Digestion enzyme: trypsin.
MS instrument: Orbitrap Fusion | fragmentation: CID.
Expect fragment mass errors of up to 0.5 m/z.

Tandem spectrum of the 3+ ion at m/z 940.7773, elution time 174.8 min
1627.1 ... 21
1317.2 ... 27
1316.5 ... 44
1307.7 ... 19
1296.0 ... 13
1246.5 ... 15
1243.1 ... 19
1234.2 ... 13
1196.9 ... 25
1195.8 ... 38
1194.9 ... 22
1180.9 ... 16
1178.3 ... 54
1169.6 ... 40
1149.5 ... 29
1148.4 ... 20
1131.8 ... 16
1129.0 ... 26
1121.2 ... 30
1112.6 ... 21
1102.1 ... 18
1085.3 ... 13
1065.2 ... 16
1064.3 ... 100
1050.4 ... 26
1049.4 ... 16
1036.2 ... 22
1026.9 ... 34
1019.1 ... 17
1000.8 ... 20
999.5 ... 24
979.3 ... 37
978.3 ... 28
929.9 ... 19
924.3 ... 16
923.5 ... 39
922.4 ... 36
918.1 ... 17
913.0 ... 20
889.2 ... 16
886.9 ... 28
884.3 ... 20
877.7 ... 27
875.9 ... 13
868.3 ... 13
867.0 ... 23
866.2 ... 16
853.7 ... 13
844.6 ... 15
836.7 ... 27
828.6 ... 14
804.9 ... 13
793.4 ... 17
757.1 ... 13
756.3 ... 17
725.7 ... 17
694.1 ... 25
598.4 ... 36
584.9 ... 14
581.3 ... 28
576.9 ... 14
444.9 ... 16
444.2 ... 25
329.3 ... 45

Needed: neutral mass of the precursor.
2819.310 Da, which is the difference m/z − 1.00728 multiplied by 3.

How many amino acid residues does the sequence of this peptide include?
Residue count: 25.

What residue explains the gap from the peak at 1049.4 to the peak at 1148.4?
The distance between the peaks is 99.0, which fits the residue mass of valine (V), 99.1.

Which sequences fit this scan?
1) (+42.01)-M(+15.99)EFDLGNLAVFDNTPVDQAQIDGPR	high, 99%

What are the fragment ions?
  329.3 y3
  444.2 y4
  581.3 b4
  598.4 y11(2+)
  694.1 b5
  756.3 y7
  877.7 y16-18(2+)
  884.3 y8
  886.9 y16(2+)
  922.4 y17(2+)
  978.3 b8
  999.5 y9
  1049.4 b9
  1064.3 y20(2+)
  1148.4 b10
  1178.3 y22(2+)
  1195.8 y11
  1196.9 y11 isotope
  1246.5 b22(2+)
  1316.5 y24(2+)

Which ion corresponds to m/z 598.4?
The peak at m/z 598.4 belongs to y11(2+), i.e. the last 11 residues (PVDQAQIDGPR), charge 2+.

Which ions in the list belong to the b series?
b4, b5, b8, b9, b10 and b22.

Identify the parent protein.
Ribosomal biogenesis regulatory protein (PAPYR_5147, A0ABQ8UJU4), residues 1 to 25.